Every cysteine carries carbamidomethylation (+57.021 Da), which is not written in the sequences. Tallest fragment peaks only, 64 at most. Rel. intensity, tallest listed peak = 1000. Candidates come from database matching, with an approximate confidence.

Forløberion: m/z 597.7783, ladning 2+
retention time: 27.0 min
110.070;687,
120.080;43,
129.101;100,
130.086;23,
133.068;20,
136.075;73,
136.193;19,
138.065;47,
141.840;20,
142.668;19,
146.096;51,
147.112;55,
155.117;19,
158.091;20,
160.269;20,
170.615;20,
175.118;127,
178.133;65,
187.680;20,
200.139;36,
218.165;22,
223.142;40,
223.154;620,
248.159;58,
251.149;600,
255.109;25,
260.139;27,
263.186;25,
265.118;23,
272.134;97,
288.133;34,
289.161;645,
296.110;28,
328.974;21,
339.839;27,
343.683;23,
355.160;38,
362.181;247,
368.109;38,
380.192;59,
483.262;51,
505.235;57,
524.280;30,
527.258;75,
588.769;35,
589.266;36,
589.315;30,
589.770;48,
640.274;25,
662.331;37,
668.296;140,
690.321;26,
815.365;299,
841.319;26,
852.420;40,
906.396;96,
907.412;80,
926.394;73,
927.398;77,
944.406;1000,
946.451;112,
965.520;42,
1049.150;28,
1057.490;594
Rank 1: HLEFYTDNR [high, 99%]
PTMs: none
Formula: C53H75N15O17
Theoretical neutral mass: 1193.5465 Da
Precursor mass error: -3.8 ppm
Source protein: Novel STAND NTPase 3 domain-containing protein (Fjoh_3532, A5FE28)
Location: 367-375
Neutral mass: 1193.542 Da
Explained peaks:
* 110.070 = imm H
* 120.080 = imm F
* 136.075 = imm Y
* 158.091 = y1-NH3
* 175.118 = y1
* 223.154 = a2
* 251.149 = b2
* 265.118 = int(YT)
* 272.134 = y2-NH3
* 289.161 = y2
* 362.181 = b3-H2O
* 380.192 = b3
* 505.235 = y4
* 527.258 = b4
* 588.769 = prec-H2O++
* 589.266 = prec-NH3++
* 589.770 = prec-NH3++ iso1
* 662.331 = a5
* 668.296 = y5
* 690.321 = b5
* 815.365 = y6
* 906.396 = b7
* 926.394 = y7-H2O
* 927.398 = y7-H2O iso1
* 944.406 = y7
* 1057.490 = y8

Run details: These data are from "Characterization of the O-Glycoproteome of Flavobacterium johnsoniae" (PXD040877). Sample species: Flavobacterium johnsoniae UW101. Sample conditions: strain: UW101; extract: SDS-PAGE gel bands, trypsin digest. Protease used: trypsin. Spectrometer: Orbitrap Fusion Lumos.